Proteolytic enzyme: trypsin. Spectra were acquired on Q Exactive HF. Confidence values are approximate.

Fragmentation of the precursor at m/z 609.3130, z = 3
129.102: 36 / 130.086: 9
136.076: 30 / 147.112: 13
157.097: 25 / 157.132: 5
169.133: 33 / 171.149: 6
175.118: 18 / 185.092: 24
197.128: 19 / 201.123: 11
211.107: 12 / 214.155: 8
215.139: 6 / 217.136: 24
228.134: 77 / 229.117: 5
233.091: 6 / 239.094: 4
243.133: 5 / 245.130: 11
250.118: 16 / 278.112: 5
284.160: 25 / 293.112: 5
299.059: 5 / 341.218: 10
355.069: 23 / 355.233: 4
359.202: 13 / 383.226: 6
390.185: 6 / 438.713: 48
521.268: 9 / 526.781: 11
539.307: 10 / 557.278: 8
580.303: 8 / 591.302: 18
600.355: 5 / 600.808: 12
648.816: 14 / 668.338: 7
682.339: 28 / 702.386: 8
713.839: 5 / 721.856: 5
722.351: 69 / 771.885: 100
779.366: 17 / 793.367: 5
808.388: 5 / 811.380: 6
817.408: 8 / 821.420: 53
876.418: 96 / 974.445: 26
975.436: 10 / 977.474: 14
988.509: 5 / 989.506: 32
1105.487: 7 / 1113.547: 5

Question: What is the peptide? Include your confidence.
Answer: SPVVFDEERVEHQVR
Posterior probability: 99%
Also possible: none in contention

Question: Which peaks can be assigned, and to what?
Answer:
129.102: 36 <unassigned> / 130.086: 9 <unassigned>
136.076: 30 <unassigned> / 147.112: 13 <unassigned>
157.097: 25 <a2> / 157.132: 5 <unassigned>
169.133: 33 <unassigned> / 171.149: 6 <unassigned>
175.118: 18 <y1> / 185.092: 24 <b2>
197.128: 19 <unassigned> / 201.123: 11 <unassigned>
211.107: 12 <unassigned> / 214.155: 8 <unassigned>
215.139: 6 <unassigned> / 217.136: 24 <unassigned>
228.134: 77 <unassigned> / 229.117: 5 <unassigned>
233.091: 6 <unassigned> / 239.094: 4 <unassigned>
243.133: 5 <unassigned> / 245.130: 11 <unassigned>
250.118: 16 <unassigned> / 278.112: 5 <unassigned>
284.160: 25 <b3> / 293.112: 5 <unassigned>
299.059: 5 <unassigned> / 341.218: 10 <unassigned>
355.069: 23 <unassigned> / 355.233: 4 <a4>
359.202: 13 <unassigned> / 383.226: 6 <b4>
390.185: 6 <unassigned> / 438.713: 48 <unassigned>
521.268: 9 <unassigned> / 526.781: 11 <y8++>
539.307: 10 <y4> / 557.278: 8 <unassigned>
580.303: 8 <y14+++> / 591.302: 18 <y9++>
600.355: 5 <unassigned> / 600.808: 12 <unassigned>
648.816: 14 <y10++> / 668.338: 7 <unassigned>
682.339: 28 <unassigned> / 702.386: 8 <unassigned>
713.839: 5 <y11-NH3++> / 721.856: 5 <unassigned>
722.351: 69 <y11++> / 771.885: 100 <y12++>
779.366: 17 <unassigned> / 793.367: 5 <unassigned>
808.388: 5 <unassigned> / 811.380: 6 <unassigned>
817.408: 8 <unassigned> / 821.420: 53 <y13++>
876.418: 96 <unassigned> / 974.445: 26 <unassigned>
975.436: 10 <unassigned> / 977.474: 14 <unassigned>
988.509: 5 <unassigned> / 989.506: 32 <unassigned>
1105.487: 7 <unassigned> / 1113.547: 5 <unassigned>
Apparently also in the isolation window: IMYEPTYSSK/2 at m/z 609.79, with y1 147.112, b2 245.130, y6 682.339, y7 811.380, y8 974.445, y9 1105.487